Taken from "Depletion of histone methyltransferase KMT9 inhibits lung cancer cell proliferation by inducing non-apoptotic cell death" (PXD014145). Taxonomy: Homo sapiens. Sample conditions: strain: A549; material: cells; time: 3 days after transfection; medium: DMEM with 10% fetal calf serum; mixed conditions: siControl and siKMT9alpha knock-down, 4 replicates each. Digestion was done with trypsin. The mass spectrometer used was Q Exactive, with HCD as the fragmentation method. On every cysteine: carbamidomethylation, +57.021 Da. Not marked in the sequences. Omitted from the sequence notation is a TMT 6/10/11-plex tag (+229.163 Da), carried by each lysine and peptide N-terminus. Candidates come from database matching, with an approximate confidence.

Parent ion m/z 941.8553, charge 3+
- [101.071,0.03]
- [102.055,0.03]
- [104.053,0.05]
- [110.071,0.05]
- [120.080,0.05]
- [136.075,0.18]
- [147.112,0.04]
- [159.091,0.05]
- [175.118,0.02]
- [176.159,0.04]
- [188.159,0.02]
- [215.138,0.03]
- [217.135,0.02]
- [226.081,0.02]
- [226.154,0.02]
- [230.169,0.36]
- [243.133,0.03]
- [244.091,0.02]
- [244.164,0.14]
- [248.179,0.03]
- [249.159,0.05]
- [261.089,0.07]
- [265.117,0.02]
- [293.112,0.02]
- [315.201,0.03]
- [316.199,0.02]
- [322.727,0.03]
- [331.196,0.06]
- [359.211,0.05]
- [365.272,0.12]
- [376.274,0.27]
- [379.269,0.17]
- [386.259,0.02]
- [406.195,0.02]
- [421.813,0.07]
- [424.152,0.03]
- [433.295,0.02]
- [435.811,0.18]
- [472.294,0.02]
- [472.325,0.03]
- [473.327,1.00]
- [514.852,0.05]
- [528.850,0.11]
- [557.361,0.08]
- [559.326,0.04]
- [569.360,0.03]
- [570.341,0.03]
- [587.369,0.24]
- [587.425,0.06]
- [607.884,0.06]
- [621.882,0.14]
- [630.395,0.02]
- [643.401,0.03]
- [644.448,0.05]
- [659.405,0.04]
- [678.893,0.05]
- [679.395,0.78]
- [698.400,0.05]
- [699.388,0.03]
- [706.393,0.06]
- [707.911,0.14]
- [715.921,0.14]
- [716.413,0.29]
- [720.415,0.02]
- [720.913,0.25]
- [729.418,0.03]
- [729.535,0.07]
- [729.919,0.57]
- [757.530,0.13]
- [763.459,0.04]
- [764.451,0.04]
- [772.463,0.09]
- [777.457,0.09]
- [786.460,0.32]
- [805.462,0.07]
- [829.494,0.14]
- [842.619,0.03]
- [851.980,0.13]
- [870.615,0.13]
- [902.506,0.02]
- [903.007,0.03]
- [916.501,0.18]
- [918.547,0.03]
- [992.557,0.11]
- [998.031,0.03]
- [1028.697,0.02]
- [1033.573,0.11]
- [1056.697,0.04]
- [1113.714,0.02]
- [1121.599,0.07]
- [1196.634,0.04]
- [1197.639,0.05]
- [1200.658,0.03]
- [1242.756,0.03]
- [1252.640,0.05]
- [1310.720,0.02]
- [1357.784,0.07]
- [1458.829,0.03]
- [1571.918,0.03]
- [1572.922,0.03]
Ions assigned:
376.27,y1 +K
473.33,y2 +P
587.37,y3 +N
716.41,y4 +E
829.49,y5 +L
992.56,y6 +Y
1121.60,y7 +E
1252.64,y8 +M
587.43,b1 +K
644.45,b2 +G
322.73,b2++
757.53,b3 +I
379.27,b3++
870.62,b4 +I
435.81,b4++
1056.70,b5 +W
528.85,b5++
1113.71,b6 +G
557.36,b6++
1242.76,b7 +E
621.88,b7++
1357.78,b8 +D
679.40,b8++
1458.83,b9 +T
729.92,b9++
1571.92,b10 +L
786.46,b10++
851.98,b11++ +M
916.50,b12++ +E
998.03,b13++ +Y
569.36,y3-H2O
570.34,y3-NH3
698.40,y4-H2O
699.39,y4-NH3
720.91,b9-H2O++
777.46,b10-H2O++
729.54,a3
842.62,a4
1028.70,a5
215.14,internal TL
226.08,internal EN-H2O
243.13,internal LE
244.09,internal EN
261.09,internal ME
265.12,internal EY-CO
293.11,internal EY
406.20,internal EYL
424.15,internal MEY
102.06,imm. E
104.05,imm. M
136.08,imm. Y
159.09,imm. W
230.17,cleaved tag
1572.92,b10 13C
Sequence: KGIIWGEDTLMEYLENPK
Estimated confidence: confident, 99%
Lower-ranked matches: none
Formula: C121[13C]12H210N25[15N]3O36S | Calculated mass: 2822.5497 Da | Precursor error: -2.0 ppm | Explained intensity: 76% | Cleavages seen: 17 of 17 | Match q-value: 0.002